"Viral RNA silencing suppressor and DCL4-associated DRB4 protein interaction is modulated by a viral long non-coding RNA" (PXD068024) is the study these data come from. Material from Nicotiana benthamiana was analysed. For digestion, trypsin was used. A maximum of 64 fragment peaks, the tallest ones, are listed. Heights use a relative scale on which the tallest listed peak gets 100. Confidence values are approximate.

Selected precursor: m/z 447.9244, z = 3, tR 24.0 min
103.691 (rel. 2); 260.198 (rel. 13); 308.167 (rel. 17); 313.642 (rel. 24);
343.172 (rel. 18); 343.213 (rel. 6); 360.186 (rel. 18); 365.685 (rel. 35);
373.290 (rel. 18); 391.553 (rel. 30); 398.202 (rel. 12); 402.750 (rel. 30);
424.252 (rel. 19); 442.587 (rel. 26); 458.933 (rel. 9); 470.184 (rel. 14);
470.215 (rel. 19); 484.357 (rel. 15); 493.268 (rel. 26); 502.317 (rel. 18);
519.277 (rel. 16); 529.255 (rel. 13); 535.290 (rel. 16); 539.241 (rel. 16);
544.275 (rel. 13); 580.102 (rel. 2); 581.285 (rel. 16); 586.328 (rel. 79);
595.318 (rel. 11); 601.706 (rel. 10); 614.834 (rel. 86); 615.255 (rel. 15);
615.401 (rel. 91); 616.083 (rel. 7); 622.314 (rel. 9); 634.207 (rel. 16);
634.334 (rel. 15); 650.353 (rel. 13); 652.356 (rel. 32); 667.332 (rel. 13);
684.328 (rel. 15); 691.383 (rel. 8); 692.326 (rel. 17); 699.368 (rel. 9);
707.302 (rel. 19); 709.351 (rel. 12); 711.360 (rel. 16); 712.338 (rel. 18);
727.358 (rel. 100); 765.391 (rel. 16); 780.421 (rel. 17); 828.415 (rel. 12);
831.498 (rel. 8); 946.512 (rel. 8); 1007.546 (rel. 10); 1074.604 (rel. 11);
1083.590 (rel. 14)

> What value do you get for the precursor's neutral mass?
1340.751 Da, from (m/z − 1.00728) × 3.

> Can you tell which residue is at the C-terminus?
K, that is, lysine.

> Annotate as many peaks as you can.
260.20 -> y2 +LK, 502.32 -> y4 +EI, 615.40 -> y5 +L, 831.50 -> y7 +ES, 946.51 -> y8 +D, 1074.60 -> y9 +K, 586.33 -> y10++ +P, 614.83 -> y11++ +G, 727.36 -> b7, 343.21 -> y6-NH3++, 493.27 -> b5-H2O, 622.31 -> b6-H2O, 709.35 -> b7-H2O, 699.37 -> a7, 398.20 -> internal-GPKD

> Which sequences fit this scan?
LGPKDESLEILK
P(correct): 99%

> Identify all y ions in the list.
y2, y4, y5, y7, y8, y9, y10 and y11.